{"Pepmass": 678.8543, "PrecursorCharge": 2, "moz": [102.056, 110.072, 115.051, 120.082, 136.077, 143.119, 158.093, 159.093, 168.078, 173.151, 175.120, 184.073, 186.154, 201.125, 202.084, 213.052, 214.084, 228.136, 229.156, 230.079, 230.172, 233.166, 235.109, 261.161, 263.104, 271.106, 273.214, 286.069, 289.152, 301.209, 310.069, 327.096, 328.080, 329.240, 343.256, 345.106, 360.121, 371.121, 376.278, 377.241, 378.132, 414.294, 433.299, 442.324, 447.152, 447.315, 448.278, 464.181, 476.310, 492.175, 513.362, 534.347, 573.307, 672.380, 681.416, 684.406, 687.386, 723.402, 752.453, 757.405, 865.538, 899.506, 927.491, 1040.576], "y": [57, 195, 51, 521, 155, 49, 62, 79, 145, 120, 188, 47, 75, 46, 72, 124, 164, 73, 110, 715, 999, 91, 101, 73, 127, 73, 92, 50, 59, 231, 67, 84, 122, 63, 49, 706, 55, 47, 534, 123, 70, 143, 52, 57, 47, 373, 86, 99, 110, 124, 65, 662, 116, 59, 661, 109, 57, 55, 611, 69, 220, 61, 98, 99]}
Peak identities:
ion	m/z
y1+	376.278
y2+	447.315
y3+	534.347
y4+	681.416
y5+	752.453
y6+	865.538
b2+	230.079
b3+	345.106
b4+	492.175
b2-NH3+	213.052
b3-H2O+	327.096
b3-NH3+	328.080
a2+	202.084
a4+	464.181
int FL-CO	233.166
int FS	235.109
int FL	261.161
int DF	263.104
int DDF	378.132
Imm-F	120.082
whole tag	230.172
Rank 1: NDDFLAFSAK[TMT6plex]
Confidence: 99%
Also possible: none in contention
PTMs: a TMT 6/10/11-plex tag on K10 | Elemental formula: C59[13C]4H94N13[15N]O19 | Precursor error: +1.2 ppm | Share of listed intensity explained: 65% | Cleavages seen: 8 of 9 | Taxon: Cupriavidus necator | Observed mass: 1355.694 Da | Stretches of unproven order: N1-D2

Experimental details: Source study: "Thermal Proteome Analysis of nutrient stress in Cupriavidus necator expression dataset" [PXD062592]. The biological material was derived from Cupriavidus necator H16. Experimental condition: strain: H16; material: cells. Enzyme: trypsin. For these measurements the instrument was Q Exactive. Fragments with a clear isotope pattern were recalculated as singly charged ions.